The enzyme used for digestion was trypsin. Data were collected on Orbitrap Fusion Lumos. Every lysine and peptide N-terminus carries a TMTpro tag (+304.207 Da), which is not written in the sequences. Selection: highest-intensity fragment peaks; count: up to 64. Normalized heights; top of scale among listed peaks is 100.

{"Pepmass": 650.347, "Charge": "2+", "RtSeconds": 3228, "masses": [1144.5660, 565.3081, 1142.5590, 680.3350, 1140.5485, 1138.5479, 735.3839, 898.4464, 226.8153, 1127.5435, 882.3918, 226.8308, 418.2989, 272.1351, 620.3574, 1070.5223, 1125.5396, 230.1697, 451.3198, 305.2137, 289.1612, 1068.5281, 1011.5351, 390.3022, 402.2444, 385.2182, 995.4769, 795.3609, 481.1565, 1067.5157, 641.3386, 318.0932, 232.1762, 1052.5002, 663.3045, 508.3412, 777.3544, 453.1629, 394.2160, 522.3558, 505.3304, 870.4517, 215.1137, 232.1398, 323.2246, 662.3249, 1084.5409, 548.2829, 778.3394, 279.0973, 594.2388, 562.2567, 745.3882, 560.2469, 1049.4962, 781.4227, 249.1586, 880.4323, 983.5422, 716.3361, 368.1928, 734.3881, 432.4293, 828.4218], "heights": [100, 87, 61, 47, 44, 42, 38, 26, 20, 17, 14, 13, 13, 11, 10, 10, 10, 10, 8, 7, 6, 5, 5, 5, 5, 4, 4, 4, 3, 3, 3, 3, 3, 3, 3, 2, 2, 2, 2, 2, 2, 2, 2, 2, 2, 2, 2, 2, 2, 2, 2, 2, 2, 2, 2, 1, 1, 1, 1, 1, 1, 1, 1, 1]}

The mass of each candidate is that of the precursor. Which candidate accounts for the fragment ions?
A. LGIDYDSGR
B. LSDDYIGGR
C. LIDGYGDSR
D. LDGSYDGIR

Choice B, LSDDYIGGR.

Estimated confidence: 0.99
Assignments: y2-17 at 215.11; y2 at 232.14; y3-17 at 272.14; internal-DY at 279.10; y3 at 289.16; tag ion at 305.21; internal-SDD at 318.09; y4-17 at 385.22; a1 at 390.30; y4 at 402.24; b1 at 418.30; internal-SDDY at 481.16; b2 at 505.33; y5-17 at 548.28; y5 at 565.31; b3 at 620.36; precursor-18^2+ at 641.34; y6-18 at 662.32; y6-17 at 663.30; y6 at 680.34; b4 at 735.38; y7-18 at 777.35; y7-17 at 778.34; y7 at 795.36; a5 at 870.45; b5-18 at 880.43; y8 at 882.39; b5 at 898.45; b6 at 1011.54